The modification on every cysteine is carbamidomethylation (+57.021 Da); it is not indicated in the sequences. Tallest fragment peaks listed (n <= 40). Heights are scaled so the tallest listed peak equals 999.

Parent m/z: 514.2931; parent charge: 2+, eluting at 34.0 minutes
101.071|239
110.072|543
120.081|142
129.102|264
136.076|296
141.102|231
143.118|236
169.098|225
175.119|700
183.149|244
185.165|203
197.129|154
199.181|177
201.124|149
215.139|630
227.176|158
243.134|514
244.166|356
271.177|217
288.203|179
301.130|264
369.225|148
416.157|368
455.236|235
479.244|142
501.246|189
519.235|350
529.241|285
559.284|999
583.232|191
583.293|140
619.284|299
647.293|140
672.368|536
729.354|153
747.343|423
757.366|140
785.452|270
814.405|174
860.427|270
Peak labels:
244.166 → y2 +PK
559.284 → y6
672.368 → y7 +L
785.452 → y8 +L
243.134 → b2 +EL
129.102 → y1-H2O
215.139 → a2
Match: ELLLGGSNPK (0.90)
Modifications: none | Chemical formula: C45H78N12O15 | Error: +0.7 ppm | Backbone bonds with an ion: 4 of 9 | Source protein: WD repeat- and FYVE domain-containing protein 4 (Wdfy4, E9Q2M9) | Neutral mass: 1026.572 Da | Residues the ladder does not order: E1-L2, G5-N8, P9-K10

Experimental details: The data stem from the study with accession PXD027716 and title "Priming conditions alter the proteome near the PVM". Sample species: Mus musculus. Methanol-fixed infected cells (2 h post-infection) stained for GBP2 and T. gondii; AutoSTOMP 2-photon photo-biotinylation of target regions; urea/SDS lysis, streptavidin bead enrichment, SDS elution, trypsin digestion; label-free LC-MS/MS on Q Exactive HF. Recorded for this sample: strain: T. gondii ME49 expressing GFP and luciferase; material: bone marrow-derived dendritic cells; treatment: Toxoplasma gondii infection; time: 2 h post-infection. The enzyme used for digestion was trypsin. Instrument = Q Exactive HF; fragmentation = HCD.